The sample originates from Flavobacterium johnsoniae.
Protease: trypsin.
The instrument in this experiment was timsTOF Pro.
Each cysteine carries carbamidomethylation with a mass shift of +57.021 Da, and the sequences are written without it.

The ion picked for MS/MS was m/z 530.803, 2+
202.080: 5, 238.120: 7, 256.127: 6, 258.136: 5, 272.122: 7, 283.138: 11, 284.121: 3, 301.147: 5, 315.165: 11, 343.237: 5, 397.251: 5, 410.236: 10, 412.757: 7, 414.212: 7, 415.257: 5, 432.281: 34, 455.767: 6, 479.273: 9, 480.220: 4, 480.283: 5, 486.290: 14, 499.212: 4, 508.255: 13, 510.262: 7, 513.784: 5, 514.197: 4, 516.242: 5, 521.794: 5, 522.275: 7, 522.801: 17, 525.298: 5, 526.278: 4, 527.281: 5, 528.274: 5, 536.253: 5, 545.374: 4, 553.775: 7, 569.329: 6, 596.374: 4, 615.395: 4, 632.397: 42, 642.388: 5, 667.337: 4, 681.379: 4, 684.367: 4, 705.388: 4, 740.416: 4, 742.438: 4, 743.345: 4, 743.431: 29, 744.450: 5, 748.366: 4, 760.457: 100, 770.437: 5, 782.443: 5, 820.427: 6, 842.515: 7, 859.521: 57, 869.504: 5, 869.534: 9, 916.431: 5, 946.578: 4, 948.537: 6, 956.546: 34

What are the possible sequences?
NSVQSITLAK
Chance of being right: 99%

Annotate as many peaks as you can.
y4 (432.281), y5 (545.374), y6 (632.397), y7 (760.457), y8 (859.521), b2 (202.080), b3 (301.147), b5 (516.242), y4-NH3 (415.257), y7-H2O (742.438), y7-NH3 (743.431), b3-H2O (283.138), b3-NH3 (284.121), b5-NH3 (499.212), precursor-H2O(2+) (521.794), int. SVQ (315.165)

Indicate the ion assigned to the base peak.
The ion observed at m/z 760.457 is y7. It represents the last 7 residues (QSITLAK), charge 1+.